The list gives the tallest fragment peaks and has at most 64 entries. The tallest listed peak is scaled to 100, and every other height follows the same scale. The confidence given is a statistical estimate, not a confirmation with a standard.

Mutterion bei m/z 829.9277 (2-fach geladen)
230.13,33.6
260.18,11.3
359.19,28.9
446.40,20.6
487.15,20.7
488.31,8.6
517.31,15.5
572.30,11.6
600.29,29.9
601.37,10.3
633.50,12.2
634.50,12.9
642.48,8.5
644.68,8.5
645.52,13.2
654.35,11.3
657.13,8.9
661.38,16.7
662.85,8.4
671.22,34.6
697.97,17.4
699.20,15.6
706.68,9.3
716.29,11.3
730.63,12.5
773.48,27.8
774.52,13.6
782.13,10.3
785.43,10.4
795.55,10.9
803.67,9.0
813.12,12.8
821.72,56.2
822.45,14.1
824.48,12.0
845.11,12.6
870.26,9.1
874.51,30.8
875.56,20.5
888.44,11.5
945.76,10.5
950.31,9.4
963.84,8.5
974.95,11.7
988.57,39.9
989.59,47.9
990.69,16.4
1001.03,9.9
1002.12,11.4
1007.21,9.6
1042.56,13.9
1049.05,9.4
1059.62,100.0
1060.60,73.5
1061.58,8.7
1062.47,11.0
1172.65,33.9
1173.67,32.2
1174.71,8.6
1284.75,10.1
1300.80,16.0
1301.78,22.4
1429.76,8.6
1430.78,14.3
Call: TQEQLANTGAQAWIK
ID confidence: secure, 99%
Elemental formula: C72H115N21O24 | Explained intensity: 55% | Cleavages seen: 12 of 14 | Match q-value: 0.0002 | Protein: Protein SON (SON, P18583) | Position in protein: 2280-2294 | Organism: Homo sapiens
Peak labels: 230.13 b2; 260.18 y2; 359.19 b3; 446.40 y3; 487.15 b4; 488.31 b4 M+1; 517.31 y4; 572.30 a5; 600.29 b5; 601.37 b5 M+1; 645.52 y5; 654.35 b6-NH3; 671.22 b6; 716.29 y6; 773.48 y7; 774.52 y7 M+1; 785.43 b7; 874.51 y8; 875.56 y8 M+1; 988.57 y9; 1042.56 y10-NH3; 1059.62 y10; 1060.60 y10 M+1; 1172.65 y11; 1300.80 y12; 1429.76 y13

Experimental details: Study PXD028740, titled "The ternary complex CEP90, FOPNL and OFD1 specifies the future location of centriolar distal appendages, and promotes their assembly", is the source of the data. Sample organism: Homo sapiens. Sample conditions: strain: HEK293 Flp-In T-REx; material: centrosome-nucleus complexes; extract: streptavidin pull-down (BioID). Enzyme used for proteolysis: trypsin. The measurements used Orbitrap Fusion as the mass spectrometer and CID for fragmentation. MS2 resolution: low (0.5 m/z tolerance).